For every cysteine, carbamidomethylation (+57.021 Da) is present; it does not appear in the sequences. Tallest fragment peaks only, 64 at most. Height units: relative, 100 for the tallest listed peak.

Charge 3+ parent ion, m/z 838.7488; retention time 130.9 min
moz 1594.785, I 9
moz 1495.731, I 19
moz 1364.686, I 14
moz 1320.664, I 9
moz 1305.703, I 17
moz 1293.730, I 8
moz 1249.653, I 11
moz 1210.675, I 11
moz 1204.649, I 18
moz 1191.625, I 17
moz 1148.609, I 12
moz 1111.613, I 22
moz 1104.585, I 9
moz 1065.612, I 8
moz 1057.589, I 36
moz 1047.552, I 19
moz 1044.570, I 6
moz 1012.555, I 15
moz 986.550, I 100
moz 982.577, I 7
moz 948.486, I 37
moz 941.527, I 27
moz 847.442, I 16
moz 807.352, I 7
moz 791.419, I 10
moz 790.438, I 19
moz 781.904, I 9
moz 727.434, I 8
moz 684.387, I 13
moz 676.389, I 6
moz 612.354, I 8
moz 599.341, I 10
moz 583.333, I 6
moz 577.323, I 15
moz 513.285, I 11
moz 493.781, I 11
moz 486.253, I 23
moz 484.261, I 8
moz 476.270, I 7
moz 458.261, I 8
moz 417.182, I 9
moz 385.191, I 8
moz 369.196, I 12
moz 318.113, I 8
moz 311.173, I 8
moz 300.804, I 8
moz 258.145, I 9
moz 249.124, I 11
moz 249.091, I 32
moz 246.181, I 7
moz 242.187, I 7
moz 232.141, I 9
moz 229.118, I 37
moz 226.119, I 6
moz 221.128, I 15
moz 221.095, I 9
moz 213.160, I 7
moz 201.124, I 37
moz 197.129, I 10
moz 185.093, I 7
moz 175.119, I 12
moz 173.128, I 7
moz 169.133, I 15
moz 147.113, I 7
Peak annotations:
  175.119 y1
  232.141 y2
  369.196 y3
  583.333 y5
  684.387 y6
  847.442 y7
  948.486 y8
  1047.552 y9
  1148.609 y10
  1249.653 y11
  1364.686 y12
  1495.731 y13
  1594.785 y14
  249.091 b2
  807.352 b8
  185.093 b2-CH4SO
  318.113 b3-H2O
  417.182 b4-H2O
  221.095 a2
  258.145 int(GLS)
Peptide: M(+15.99)TSVGLSDIVMDTTVTYTTIHGR
Match confidence: 99%
Molecular formula: C106H176N28O38S2
Calculated monoisotopic mass: 2513.2142 Da
Error: +4.1 ppm
Intensity explained: 29%
Cleavages seen: 15 of 22
Species: Rattus norvegicus
Neutral mass: 2513.225 Da
Order not fixed by the main ion series: M1-T2, S3-D8, T19-I20
Probably mixed in: VETGVLKPGMVVTFAPVNVTTEVK/3 at m/z 839.14, with y1 147.113, b2 229.118, y2 246.181, y4 476.270, b5 486.253, y5 577.323, b6 599.341, y6 676.389, b7 727.434, y9 986.550, b10 1012.555, y10 1057.589, b11 1111.613, y12 1305.703

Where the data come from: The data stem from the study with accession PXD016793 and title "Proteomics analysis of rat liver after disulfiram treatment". Material from Rattus norvegicus was analysed. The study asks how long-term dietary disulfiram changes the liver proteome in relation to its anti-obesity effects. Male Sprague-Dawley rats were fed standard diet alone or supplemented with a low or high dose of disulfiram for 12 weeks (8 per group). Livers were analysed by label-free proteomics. Experimental condition: strain: Sprague-Dawley; material: liver; treatment: none (standard diet alone); dose: 0 mg/kg body weight; medium: standard diet; time: 12 weeks. The proteins had been digested by trypsin. Instrument and fragmentation method: Q Exactive, HCD.